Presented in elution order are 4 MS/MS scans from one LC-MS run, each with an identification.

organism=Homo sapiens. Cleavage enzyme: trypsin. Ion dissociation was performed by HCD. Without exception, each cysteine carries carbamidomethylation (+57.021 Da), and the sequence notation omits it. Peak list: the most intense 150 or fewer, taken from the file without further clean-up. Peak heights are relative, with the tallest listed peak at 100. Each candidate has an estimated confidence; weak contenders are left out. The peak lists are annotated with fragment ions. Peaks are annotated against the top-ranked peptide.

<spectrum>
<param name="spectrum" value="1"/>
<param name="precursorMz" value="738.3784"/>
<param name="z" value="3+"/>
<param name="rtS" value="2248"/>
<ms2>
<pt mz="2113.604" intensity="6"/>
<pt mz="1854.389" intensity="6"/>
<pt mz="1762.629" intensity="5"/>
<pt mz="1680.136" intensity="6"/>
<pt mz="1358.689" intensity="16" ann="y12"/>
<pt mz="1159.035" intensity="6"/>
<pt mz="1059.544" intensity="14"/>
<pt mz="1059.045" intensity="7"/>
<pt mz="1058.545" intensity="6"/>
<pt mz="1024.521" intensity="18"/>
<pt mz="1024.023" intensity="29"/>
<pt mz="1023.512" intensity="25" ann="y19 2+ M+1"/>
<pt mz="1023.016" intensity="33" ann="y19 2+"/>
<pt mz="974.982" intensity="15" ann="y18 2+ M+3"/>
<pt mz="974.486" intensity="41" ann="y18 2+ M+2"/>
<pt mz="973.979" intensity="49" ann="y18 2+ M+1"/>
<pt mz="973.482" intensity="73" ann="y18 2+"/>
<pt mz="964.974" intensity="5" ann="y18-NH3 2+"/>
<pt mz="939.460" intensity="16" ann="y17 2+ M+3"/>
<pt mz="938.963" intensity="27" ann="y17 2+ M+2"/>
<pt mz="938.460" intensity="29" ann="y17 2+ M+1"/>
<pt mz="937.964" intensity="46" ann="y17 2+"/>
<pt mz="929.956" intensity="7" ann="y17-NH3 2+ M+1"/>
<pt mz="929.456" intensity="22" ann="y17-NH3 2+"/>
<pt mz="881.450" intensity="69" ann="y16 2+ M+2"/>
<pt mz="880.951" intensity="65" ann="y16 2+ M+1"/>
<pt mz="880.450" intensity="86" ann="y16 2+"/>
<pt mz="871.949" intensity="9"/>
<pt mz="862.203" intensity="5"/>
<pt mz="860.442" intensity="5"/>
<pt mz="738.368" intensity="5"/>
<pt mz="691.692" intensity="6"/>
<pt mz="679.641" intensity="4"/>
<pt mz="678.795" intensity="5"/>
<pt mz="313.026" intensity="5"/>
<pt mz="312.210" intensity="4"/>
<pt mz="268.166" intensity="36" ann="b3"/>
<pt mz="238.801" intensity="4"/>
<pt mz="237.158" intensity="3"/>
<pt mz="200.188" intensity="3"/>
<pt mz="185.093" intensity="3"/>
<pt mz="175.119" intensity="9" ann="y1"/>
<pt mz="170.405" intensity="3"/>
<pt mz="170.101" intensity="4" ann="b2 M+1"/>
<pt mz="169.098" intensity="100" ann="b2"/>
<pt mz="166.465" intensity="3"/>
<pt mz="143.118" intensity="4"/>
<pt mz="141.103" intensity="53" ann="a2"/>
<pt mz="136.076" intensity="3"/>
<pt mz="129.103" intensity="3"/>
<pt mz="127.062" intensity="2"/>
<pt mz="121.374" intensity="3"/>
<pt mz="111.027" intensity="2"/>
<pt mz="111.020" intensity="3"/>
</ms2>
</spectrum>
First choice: PAVAN[+0.9840]GTSRPQGSNQLMNTLR - strong

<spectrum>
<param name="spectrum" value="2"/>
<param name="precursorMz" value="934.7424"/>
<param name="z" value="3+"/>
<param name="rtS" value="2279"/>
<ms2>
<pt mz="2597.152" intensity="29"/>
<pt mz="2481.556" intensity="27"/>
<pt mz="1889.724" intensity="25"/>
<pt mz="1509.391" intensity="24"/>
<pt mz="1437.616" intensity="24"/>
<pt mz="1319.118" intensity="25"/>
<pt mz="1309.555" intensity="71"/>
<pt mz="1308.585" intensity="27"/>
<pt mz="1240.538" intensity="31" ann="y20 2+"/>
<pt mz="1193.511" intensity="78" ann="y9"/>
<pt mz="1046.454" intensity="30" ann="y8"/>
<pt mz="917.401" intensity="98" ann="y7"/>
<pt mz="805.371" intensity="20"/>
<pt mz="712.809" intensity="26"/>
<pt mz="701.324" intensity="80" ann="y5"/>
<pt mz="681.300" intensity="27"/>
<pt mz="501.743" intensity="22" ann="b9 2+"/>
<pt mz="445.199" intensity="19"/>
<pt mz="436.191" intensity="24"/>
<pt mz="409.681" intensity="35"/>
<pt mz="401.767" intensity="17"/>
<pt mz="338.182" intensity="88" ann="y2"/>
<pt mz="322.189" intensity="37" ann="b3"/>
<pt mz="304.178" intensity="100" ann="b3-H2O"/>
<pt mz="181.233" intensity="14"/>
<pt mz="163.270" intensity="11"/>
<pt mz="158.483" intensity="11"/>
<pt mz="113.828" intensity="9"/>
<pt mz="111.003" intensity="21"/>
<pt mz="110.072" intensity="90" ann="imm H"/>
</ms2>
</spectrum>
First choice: AIHSAEQQHAYEQDFETDYAEYR as its M+1 isotope - strong

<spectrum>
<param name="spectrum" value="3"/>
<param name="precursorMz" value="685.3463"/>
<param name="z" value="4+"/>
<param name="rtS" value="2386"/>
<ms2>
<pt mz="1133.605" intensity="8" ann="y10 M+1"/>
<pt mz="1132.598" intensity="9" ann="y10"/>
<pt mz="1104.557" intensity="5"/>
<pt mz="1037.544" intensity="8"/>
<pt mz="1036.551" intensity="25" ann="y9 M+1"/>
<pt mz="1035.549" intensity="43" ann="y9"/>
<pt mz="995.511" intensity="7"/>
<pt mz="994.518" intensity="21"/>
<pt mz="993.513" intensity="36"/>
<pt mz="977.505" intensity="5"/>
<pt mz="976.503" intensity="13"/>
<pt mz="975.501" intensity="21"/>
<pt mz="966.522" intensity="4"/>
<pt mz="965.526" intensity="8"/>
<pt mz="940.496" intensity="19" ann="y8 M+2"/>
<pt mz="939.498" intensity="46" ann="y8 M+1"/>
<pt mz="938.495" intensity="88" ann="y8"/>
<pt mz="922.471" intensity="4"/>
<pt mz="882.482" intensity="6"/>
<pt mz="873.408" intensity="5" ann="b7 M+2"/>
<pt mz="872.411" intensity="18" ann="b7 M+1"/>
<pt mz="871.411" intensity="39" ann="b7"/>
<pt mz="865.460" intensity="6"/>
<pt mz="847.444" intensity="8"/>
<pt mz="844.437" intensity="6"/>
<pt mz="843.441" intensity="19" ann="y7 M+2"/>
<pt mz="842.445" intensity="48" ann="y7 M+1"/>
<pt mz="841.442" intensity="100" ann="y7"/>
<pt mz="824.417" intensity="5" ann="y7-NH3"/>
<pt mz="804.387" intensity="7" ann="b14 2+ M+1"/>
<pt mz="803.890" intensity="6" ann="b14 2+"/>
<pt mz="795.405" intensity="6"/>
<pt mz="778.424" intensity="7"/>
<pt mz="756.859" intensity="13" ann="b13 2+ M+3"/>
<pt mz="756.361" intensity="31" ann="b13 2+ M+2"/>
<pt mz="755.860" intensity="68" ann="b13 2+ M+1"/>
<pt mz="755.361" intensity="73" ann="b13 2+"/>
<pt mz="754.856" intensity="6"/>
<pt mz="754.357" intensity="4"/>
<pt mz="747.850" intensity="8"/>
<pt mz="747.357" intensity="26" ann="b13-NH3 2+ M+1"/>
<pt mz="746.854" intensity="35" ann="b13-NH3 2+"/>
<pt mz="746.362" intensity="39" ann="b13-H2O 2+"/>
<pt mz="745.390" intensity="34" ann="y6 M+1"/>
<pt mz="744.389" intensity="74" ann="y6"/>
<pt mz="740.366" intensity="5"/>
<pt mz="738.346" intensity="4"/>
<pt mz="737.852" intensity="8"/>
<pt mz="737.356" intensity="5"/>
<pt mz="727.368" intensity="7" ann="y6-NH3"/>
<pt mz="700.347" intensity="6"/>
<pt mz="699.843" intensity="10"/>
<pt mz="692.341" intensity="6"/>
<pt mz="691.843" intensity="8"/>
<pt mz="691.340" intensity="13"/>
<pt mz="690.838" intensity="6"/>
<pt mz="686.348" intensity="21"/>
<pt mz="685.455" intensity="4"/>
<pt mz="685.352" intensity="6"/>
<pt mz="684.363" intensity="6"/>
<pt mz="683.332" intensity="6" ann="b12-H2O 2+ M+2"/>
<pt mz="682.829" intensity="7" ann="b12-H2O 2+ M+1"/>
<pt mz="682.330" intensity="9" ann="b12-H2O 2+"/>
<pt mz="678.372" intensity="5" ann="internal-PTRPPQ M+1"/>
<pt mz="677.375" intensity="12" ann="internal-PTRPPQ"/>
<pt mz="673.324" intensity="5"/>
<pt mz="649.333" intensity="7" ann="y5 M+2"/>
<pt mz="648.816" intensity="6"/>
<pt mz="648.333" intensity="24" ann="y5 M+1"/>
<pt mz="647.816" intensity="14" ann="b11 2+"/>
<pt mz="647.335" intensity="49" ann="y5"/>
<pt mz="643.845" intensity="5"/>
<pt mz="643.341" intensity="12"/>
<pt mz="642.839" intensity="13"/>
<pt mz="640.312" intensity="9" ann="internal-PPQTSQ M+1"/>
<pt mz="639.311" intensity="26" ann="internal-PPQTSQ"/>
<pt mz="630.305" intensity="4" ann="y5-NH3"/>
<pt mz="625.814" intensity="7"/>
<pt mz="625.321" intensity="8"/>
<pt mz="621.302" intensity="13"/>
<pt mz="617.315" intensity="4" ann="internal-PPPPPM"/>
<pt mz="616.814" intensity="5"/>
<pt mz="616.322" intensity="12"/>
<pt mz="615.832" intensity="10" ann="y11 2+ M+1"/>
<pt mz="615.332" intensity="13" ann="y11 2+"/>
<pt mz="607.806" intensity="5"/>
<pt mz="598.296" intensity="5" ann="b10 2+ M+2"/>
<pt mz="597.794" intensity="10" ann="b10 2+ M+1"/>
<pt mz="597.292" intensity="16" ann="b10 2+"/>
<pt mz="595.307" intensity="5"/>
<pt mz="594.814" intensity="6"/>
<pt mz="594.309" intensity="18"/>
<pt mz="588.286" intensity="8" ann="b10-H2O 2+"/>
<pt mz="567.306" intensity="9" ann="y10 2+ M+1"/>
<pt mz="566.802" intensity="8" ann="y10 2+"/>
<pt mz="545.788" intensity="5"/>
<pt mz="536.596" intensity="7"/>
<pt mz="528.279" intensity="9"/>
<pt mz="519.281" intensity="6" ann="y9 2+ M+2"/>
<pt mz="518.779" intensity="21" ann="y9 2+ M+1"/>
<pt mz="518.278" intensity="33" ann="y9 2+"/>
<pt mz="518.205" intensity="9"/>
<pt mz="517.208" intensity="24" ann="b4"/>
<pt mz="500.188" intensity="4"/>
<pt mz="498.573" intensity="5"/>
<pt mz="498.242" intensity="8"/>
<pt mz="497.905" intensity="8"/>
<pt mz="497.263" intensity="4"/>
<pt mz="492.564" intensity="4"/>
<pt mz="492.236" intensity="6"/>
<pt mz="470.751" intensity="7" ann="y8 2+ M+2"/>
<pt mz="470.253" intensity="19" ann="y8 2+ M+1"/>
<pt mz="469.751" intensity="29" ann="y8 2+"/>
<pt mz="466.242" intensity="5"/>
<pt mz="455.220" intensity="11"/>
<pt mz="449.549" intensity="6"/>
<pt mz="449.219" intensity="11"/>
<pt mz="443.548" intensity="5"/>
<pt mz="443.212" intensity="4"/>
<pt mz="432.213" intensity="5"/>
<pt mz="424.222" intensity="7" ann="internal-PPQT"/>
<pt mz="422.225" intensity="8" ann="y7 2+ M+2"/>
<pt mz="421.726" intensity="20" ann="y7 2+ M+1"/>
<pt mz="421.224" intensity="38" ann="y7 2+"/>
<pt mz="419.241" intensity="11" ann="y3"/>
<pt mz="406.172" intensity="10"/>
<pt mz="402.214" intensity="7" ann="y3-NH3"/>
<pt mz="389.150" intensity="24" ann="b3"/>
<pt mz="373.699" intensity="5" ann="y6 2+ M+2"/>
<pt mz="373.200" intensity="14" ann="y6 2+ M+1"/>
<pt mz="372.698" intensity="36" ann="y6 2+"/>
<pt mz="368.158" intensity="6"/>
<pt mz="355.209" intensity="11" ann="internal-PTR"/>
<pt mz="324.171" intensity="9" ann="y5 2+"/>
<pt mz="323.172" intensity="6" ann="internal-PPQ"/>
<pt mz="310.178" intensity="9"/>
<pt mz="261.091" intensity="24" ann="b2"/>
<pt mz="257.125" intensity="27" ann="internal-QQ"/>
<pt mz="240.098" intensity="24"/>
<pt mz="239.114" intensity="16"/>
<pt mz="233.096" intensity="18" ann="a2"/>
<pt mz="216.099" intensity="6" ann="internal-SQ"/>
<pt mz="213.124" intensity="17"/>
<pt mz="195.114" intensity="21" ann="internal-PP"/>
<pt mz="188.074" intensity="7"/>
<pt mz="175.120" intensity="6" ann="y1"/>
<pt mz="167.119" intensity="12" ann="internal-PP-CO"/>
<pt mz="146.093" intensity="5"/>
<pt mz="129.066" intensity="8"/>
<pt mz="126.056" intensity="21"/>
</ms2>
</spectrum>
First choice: MEQQPTRPPQTSQPPPPPPPMPFR - very strong

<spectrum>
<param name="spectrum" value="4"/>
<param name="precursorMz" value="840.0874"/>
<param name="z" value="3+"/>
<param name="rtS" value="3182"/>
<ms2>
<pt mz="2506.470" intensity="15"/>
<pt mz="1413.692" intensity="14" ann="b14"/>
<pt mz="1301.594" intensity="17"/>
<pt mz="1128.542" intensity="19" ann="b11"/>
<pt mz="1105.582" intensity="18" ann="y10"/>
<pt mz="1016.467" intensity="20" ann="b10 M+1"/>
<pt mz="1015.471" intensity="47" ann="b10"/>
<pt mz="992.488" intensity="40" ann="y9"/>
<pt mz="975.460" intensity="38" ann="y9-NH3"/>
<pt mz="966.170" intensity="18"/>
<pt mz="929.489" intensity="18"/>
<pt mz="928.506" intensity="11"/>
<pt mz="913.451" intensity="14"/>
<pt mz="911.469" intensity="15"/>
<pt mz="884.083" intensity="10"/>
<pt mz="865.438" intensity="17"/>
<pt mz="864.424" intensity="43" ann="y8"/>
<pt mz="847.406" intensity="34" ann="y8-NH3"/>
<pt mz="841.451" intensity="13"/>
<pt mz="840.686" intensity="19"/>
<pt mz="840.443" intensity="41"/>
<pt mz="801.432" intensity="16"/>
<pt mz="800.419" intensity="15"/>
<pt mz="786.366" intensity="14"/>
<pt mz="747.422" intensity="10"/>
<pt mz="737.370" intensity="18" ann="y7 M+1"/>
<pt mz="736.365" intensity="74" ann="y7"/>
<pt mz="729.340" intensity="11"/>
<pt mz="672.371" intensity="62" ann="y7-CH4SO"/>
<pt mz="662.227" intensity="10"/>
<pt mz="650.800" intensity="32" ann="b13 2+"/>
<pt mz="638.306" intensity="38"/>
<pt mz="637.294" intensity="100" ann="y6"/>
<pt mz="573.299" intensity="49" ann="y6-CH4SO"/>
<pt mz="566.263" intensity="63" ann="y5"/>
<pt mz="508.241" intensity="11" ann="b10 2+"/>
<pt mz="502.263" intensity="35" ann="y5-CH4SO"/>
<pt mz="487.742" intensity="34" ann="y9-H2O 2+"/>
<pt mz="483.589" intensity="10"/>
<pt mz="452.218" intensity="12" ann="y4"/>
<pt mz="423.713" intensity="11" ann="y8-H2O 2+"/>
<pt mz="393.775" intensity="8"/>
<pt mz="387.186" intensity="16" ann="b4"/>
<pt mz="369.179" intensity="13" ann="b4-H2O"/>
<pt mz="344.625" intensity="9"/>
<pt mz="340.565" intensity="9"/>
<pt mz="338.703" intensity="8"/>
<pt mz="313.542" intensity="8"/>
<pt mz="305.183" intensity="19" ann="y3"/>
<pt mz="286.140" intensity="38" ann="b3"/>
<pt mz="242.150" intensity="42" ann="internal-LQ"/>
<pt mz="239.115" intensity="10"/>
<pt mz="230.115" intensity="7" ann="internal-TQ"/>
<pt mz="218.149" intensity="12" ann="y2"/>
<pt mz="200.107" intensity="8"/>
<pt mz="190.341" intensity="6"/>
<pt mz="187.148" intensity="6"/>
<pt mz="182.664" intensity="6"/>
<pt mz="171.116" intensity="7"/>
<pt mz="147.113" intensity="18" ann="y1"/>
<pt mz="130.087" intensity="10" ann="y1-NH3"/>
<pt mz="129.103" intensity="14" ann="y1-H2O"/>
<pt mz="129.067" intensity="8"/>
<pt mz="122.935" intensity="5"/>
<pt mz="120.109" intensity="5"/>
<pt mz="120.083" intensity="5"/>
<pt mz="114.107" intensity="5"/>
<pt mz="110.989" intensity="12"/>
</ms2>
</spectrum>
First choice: DGLTQADKDALDGLLQQVANM[+15.9949]SAK - very strong